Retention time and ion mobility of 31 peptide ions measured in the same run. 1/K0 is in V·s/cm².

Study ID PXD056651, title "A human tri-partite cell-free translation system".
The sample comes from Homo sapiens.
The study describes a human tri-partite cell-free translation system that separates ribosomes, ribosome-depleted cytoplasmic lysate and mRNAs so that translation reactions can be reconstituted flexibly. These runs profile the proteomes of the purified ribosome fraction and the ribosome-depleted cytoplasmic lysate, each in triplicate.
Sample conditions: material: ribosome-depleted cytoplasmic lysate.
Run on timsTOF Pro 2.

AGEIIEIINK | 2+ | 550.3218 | 66.1 min | 0.854
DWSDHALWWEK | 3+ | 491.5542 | 78.0 min | 0.777
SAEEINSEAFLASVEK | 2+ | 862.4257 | 77.2 min | 1.070
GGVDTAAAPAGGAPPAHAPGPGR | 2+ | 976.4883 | 34.0 min | 1.131
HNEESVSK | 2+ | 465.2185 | 4.4 min | 0.768
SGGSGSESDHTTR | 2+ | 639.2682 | 2.3 min | 0.919
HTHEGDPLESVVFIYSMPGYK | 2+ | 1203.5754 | 91.2 min | 1.273
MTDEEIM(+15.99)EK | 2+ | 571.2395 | 19.7 min | 0.864
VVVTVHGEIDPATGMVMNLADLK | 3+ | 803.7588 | 95.4 min | 1.064
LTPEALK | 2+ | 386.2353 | 30.1 min | 0.742
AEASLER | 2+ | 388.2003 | 12.6 min | 0.727
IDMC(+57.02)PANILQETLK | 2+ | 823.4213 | 97.2 min | 1.063
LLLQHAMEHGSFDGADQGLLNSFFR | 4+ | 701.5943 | 96.2 min | 0.953
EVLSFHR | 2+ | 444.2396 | 31.9 min | 0.780
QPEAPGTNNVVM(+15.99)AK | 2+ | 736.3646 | 29.7 min | 0.976
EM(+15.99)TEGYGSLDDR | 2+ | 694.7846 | 29.2 min | 0.945
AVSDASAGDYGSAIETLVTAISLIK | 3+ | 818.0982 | 106.1 min | 1.044
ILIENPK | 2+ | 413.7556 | 35.1 min | 0.778
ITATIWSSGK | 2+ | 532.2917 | 51.4 min | 0.820
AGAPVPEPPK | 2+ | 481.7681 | 32.8 min | 0.765
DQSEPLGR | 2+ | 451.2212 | 18.2 min | 0.766
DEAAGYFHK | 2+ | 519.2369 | 24.2 min | 0.844
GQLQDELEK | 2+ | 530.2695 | 32.5 min | 0.851
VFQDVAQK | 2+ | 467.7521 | 23.7 min | 0.797
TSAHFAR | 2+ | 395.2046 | 9.3 min | 0.756
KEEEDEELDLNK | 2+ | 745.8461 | 27.3 min | 0.956
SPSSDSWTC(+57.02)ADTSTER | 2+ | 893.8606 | 32.9 min | 1.060
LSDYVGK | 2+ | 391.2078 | 20.6 min | 0.759
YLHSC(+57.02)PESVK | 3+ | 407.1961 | 16.0 min | 0.727
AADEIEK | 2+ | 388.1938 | 10.8 min | 0.727
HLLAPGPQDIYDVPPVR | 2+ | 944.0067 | 76.6 min | 1.139